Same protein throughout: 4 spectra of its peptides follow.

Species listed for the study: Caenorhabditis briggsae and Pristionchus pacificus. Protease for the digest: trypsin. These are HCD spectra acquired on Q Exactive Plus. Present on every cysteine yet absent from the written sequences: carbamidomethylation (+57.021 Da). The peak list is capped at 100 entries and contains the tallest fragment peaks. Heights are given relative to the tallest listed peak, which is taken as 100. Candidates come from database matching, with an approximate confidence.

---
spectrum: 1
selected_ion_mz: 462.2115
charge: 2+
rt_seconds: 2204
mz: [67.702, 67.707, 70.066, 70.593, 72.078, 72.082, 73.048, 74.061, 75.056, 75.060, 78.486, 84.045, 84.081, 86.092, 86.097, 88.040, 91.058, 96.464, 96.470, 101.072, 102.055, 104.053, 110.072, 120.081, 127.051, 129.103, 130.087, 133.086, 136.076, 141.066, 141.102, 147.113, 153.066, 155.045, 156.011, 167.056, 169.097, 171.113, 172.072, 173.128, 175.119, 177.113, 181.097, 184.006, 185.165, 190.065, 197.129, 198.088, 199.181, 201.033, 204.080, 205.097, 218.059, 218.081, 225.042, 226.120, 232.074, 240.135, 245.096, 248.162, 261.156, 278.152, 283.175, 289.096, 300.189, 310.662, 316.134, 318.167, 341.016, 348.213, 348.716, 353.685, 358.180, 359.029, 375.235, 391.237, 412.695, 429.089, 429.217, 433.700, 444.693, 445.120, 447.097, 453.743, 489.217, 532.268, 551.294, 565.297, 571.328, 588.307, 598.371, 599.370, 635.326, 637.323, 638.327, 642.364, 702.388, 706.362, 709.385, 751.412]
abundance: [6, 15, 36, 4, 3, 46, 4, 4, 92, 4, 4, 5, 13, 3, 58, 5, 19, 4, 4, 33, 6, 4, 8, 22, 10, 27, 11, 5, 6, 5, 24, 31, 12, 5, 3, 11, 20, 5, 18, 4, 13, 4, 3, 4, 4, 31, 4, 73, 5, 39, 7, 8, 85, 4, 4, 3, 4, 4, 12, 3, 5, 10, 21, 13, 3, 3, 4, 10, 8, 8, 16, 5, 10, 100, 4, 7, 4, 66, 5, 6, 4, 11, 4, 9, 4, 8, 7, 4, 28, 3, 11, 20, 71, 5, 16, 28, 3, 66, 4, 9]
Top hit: GCAPM(+15.99)IMK
Posterior probability: 99%
Peak assignments: [(70.066, "immonium P"), (84.081, "immonium K-NH3"), (86.097, "immonium L/I"), (104.053, "immonium M"), (129.103, "y1-H2O+"), (130.087, "y1-NH3+"), (147.113, "y1+"), (190.065, "a2+"), (218.059, "b2+"), (278.152, "y2+"), (289.096, "b3+"), (316.134, "int(APM(+15.99))"), (318.167, "y5++"), (353.685, "y6++"), (358.180, "int(PM(+15.99)I)"), (391.237, "y3+"), (429.217, "int(APM(+15.99)I)"), (433.700, "y7++"), (489.217, "int(PM(+15.99)IM)"), (571.328, "y5-CH4SO+"), (635.326, "y5+"), (642.364, "y6-CH4SO+"), (706.362, "y6+")]

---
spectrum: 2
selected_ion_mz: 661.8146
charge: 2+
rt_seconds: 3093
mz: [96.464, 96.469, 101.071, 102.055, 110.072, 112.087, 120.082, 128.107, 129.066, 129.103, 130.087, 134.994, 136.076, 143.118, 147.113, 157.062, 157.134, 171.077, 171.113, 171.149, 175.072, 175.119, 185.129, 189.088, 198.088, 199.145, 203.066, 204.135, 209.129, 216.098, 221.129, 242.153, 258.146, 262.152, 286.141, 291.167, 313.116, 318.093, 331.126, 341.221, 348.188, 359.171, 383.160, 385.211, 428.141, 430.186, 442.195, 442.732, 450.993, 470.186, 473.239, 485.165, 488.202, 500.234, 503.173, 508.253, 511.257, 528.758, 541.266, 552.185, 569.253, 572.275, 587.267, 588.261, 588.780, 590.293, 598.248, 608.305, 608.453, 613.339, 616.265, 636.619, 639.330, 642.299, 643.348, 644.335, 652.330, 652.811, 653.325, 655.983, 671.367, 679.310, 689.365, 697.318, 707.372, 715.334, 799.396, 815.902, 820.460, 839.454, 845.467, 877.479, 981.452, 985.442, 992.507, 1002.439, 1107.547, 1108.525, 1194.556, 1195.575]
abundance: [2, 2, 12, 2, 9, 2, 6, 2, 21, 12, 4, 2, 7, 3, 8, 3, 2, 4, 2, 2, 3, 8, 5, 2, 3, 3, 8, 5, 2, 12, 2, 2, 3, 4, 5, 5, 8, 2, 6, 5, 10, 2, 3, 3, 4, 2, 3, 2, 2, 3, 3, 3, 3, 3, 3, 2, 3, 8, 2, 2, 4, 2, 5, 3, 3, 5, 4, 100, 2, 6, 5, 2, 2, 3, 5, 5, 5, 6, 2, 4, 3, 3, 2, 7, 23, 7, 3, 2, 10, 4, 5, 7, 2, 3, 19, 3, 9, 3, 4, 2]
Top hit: GASDDGLVPYGSGK
Posterior probability: 99%
Peak assignments: [(101.071, "a2+"), (129.066, "b2+"), (129.103, "y1-H2O+"), (130.087, "y1-NH3+"), (136.076, "immonium Y"), (143.118, "int(GL-CO)"), (147.113, "y1+"), (171.113, "int(GL)"), (175.072, "int(SD-CO)"), (198.088, "b3-H2O+"), (203.066, "int(SD)"), (204.135, "y2+"), (216.098, "b3+"), (286.141, "int(DGL)"), (291.167, "y3+"), (313.116, "b4-H2O+"), (318.093, "int(SDD)"), (331.126, "b4+"), (348.188, "y4+"), (385.211, "int(DGLV)"), (428.141, "b5-H2O+"), (485.165, "b6-H2O+"), (503.173, "b6+"), (511.257, "y5+"), (588.261, "a7+"), (588.780, "y12-H2O++"), (590.293, "y6-H2O+"), (598.248, "b7-H2O+"), (608.305, "y6+"), (616.265, "b7+"), (652.811, "precursor-H2O++"), (689.365, "y7-H2O+"), (697.318, "b8-H2O+"), (707.372, "y7+"), (715.334, "b8+"), (820.460, "y8+"), (877.479, "y9+"), (992.507, "y10+"), (1194.556, "y12+")]

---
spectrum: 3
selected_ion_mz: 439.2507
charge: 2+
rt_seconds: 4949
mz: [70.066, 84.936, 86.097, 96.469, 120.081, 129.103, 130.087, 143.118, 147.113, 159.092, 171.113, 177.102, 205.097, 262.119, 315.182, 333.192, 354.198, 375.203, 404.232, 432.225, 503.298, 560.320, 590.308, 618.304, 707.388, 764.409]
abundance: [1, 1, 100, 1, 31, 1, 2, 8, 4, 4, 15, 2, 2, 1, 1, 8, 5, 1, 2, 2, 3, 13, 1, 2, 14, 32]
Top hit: LGFGGLWK
Posterior probability: 99%
Peak assignments: [(86.097, "immonium L/I"), (120.081, "immonium F"), (129.103, "y1-H2O+"), (130.087, "y1-NH3+"), (143.118, "a2+"), (147.113, "y1+"), (159.092, "immonium W"), (171.113, "b2+"), (177.102, "int(GF-CO)"), (205.097, "int(GF)"), (262.119, "int(GFG)"), (315.182, "y2-H2O+"), (333.192, "y2+"), (354.198, "y6++"), (375.203, "b4+"), (404.232, "a5+"), (432.225, "b5+"), (503.298, "y4+"), (560.320, "y5+"), (707.388, "y6+"), (764.409, "y7+")]

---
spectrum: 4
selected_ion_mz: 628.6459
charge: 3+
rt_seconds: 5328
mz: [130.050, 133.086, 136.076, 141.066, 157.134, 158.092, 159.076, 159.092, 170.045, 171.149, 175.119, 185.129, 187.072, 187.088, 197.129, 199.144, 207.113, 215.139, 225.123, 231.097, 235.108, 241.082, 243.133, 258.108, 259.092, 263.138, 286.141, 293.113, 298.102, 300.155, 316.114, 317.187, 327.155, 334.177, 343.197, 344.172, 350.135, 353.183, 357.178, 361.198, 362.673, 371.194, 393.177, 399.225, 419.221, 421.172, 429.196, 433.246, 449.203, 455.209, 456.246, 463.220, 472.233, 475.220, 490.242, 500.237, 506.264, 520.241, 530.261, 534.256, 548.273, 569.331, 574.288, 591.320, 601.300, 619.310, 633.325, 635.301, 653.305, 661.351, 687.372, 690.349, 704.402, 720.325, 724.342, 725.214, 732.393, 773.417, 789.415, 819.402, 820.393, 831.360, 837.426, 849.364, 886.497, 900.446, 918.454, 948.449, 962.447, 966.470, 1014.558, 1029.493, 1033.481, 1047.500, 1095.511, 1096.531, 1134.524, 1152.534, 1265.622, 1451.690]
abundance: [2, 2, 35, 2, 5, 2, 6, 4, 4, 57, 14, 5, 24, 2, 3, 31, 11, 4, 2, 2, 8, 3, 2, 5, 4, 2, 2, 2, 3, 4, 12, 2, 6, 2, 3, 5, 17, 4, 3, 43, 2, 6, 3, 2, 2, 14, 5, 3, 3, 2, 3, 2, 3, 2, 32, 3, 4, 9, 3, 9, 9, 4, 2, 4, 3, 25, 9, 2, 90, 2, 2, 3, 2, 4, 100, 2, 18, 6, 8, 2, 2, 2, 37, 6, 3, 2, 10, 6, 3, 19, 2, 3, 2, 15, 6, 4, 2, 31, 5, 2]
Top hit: VVYADAIGEELAYEWR
Posterior probability: 99%
Peak assignments: [(136.076, "immonium Y"), (157.134, "int(AI-CO)"), (158.092, "y1-NH3+"), (159.076, "int(AD-CO)"), (159.092, "immonium W"), (171.149, "a2+"), (175.119, "y1+"), (185.129, "int(AI)"), (187.072, "int(AD)"), (199.144, "b2+"), (207.113, "int(YA-CO)"), (215.139, "int(EL-CO)"), (225.123, "int(EL-H2O)"), (231.097, "int(EE-CO)"), (235.108, "int(YA)"), (241.082, "int(EE-H2O)"), (243.133, "int(EL)"), (258.108, "int(ADA)"), (259.092, "int(EE)"), (263.138, "int(VY)"), (293.113, "int(YE)"), (298.102, "int(GEE-H2O)"), (300.155, "int(DAI)"), (316.114, "int(GEE)"), (327.155, "y4++"), (334.177, "int(VYA)"), (344.172, "y2-NH3+"), (350.135, "int(YAD)"), (357.178, "int(DAIG)"), (361.198, "y2+"), (362.673, "y5++"), (371.194, "int(ADAI)"), (419.221, "y6++"), (421.172, "int(YADA)"), (429.196, "int(IGEE)"), (433.246, "b4+"), (449.203, "int(VYAD)"), (472.233, "y3-H2O+"), (475.220, "y7-NH3++"), (490.242, "y3+"), (530.261, "b5-H2O+"), (548.273, "b5+"), (601.300, "b6-H2O+"), (619.310, "b6+"), (635.301, "y4-H2O+"), (653.305, "y4+"), (704.402, "a7+"), (724.342, "y5+"), (732.393, "b7+"), (789.415, "b8+"), (820.393, "y6-NH3+"), (837.426, "y6+"), (900.446, "b9-H2O+"), (918.454, "b9+"), (966.470, "y7+"), (1029.493, "b10-H2O+"), (1047.500, "b10+"), (1095.511, "y8+"), (1134.524, "y9-H2O+"), (1152.534, "y9+"), (1265.622, "y10+"), (1451.690, "y12+")]

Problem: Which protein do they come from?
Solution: Mitochondrial carrier protein (WBGene00304347, A0A8R1V4N9, Pristionchus pacificus).

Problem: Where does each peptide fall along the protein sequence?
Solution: GASDDGLVPYGSGK (37-50), VVYADAIGEELAYEWR (133-148), GCAPMIMK (189-196), LGFGGLWK (293-300).

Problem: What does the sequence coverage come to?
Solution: 46 of its 352 residues (13%).